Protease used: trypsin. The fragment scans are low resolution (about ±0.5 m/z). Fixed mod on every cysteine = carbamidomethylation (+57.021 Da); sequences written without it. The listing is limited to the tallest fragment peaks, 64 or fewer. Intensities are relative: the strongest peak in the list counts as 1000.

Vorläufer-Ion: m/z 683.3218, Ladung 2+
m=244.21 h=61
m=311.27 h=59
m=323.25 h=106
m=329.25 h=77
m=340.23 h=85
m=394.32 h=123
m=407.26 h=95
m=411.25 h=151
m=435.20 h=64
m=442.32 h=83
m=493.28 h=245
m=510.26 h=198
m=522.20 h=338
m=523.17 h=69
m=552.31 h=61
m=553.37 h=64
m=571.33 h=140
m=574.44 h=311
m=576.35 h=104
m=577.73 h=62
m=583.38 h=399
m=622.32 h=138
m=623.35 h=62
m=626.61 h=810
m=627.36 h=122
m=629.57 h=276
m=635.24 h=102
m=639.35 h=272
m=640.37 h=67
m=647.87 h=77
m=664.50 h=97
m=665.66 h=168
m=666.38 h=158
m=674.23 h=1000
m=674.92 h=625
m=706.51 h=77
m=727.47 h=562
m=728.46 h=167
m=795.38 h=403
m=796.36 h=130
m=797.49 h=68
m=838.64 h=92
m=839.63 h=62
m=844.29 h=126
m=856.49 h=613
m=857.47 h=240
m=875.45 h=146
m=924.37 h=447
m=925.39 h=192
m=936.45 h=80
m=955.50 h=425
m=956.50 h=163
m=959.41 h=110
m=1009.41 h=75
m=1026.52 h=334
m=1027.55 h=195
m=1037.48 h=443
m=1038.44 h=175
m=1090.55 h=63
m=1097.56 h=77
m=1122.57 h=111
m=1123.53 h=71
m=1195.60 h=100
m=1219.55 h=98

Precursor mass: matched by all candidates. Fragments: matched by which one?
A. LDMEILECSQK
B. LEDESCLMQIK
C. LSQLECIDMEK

Option C, LSQLECIDMEK. Compare the matched b and y ions: 4 for A, 4 for B and 15 for C.

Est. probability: 0.99
Matched peaks:
y3 407.26
y4 522.20
y5 635.24
y6 795.38
y7 924.37
y8 1037.48
y9(2+) 583.38
y10(2+) 626.61
b3 329.25
b4 442.32
b5 571.33
b7 844.29
b8 959.41
b9 1090.55
b10 1219.55
b3-H2O 311.27
b5-H2O 553.37
p-H2O(2+) 674.23
y4 M+1 523.17
y6 M+1 796.36
y7 M+1 925.39
y8 M+1 1038.44